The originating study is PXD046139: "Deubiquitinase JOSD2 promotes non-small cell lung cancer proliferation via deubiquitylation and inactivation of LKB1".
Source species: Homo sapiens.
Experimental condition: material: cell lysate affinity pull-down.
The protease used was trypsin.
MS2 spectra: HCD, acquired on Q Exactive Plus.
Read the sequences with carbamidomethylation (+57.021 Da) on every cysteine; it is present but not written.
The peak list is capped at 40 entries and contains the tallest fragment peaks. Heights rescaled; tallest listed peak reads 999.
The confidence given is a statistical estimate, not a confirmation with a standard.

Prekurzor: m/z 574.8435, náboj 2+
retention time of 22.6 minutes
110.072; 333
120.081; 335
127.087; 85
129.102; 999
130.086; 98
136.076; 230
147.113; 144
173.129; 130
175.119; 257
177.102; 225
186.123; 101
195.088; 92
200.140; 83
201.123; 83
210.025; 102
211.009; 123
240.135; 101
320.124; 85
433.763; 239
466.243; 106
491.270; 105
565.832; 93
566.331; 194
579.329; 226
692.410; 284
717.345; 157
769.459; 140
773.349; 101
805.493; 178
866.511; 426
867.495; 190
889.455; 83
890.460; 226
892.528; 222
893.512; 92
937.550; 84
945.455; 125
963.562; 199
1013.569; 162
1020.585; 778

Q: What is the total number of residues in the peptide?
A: Number of residues: 10.

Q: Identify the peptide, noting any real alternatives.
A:
1. KGASLLLYQR, probability 99%

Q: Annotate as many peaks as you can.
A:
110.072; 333 [?]
120.081; 335 [?]
127.087; 85 [?]
129.102; 999 [?]
130.086; 98 [?]
136.076; 230 [immonium Y]
147.113; 144 [?]
173.129; 130 [?]
175.119; 257 [y1]
177.102; 225 [?]
186.123; 101 [b2]
195.088; 92 [?]
200.140; 83 [?]
201.123; 83 [?]
210.025; 102 [?]
211.009; 123 [?]
240.135; 101 [b3-NH3]
320.124; 85 [?]
433.763; 239 [?]
466.243; 106 [y3]
491.270; 105 [?]
565.832; 93 [?]
566.331; 194 [p-NH3^2]
579.329; 226 [y4]
692.410; 284 [y5]
717.345; 157 [?]
769.459; 140 [?]
773.349; 101 [?]
805.493; 178 [y6]
866.511; 426 [?]
867.495; 190 [?]
889.455; 83 [?]
890.460; 226 [?]
892.528; 222 [y7]
893.512; 92 [?]
937.550; 84 [?]
945.455; 125 [?]
963.562; 199 [y8]
1013.569; 162 [?]
1020.585; 778 [y9]